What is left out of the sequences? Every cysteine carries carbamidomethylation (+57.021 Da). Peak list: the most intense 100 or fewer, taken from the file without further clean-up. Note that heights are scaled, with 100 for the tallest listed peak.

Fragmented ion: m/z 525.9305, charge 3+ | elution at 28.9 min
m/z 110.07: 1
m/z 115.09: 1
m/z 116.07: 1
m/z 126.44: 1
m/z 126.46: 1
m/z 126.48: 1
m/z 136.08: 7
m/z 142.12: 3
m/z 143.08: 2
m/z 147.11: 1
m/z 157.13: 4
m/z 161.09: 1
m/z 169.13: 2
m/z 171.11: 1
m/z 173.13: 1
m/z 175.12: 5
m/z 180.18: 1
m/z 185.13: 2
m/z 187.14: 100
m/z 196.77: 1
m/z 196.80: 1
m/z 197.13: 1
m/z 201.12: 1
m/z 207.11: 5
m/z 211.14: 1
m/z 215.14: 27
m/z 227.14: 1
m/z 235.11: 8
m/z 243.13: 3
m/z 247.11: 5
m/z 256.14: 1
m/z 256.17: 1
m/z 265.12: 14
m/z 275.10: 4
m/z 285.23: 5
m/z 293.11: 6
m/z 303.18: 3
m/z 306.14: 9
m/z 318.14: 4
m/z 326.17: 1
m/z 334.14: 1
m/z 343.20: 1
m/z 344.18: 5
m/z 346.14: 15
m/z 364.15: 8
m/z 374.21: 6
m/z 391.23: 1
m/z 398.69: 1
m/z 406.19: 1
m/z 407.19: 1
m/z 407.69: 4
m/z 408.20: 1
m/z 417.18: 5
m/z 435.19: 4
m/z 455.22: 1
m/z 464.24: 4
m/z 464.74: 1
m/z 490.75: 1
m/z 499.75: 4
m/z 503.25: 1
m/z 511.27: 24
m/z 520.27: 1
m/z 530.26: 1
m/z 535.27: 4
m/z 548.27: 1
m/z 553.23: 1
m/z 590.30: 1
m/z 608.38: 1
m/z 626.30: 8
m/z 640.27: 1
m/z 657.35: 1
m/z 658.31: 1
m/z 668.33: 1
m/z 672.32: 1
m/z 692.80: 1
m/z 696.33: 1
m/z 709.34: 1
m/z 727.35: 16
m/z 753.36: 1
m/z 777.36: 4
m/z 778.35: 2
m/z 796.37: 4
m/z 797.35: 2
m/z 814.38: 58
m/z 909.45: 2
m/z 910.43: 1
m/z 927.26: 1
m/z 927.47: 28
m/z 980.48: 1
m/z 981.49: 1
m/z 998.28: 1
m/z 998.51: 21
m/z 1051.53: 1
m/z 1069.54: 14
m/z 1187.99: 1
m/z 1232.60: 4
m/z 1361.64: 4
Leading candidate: TLEYAALSTDHAQR (firm)
Theoretical neutral mass: 1574.7689 Da | Intensity explained: 90% | Organism: Sordaria macrospora
Peak annotations:
- 187.14: a2
- 814.38: y7
- 927.47: y8
- 215.14: b2
- 511.27: y4
- 998.51: y9
- 727.35: y6
- 346.14: int(EYA-H2O)
- 265.12: int(EY-CO)
- 1069.54: y10
- 306.14: int(YAA)
- 626.30: y5
- 235.11: int(YA)
- 364.15: int(EYA)
- 136.08: imm(Y)
- 374.21: y3
- 293.11: int(EY)
- 207.11: int(YA-CO)
- 344.18: b3
- 175.12: y1
- 535.27: y10++
- 1232.60: y11
- 464.24: y8++
- 407.69: y7++
- 157.13: int(AL-CO)
- 499.75: y9++
- 275.10: int(EY-H2O)
- 796.37: y7-H2O
- 1361.64: y12
- 435.19: int(EYAA)
- 303.18: y2
- 243.13: int(LE)
- 797.35: y7-NH3
- 185.13: int(AL)
- 143.08: int(AA)
- 909.45: y8-H2O
- 197.13: b2-H2O
- 115.09: int(AA-CO)
- 256.17: int(AAL)
- 201.12: int(LS)
- 110.07: imm(H)
- 672.32: y12-H2O++
- 910.43: y8-NH3
- 326.17: b3-H2O
- 1051.53: y10-H2O
- 709.34: y6-H2O
- 256.14: y4++
- 343.20: int(AALS)
- 408.20: y7++ isotope
- 398.69: y7-H2O++
- 490.75: y9-H2O++
- 464.74: y8++ isotope
- 173.13: int(LS-CO)

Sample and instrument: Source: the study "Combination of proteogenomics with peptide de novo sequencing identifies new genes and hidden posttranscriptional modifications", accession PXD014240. organism=Sordaria macrospora. Recorded for this sample: strain: R19027 (wild type); genotype: wild type; genome: PRJNA391581; material: mycelium; time: 7 days; medium: BMM liquid medium; method: trypsin digestion, pH 8. The peptides result from digestion with trypsin.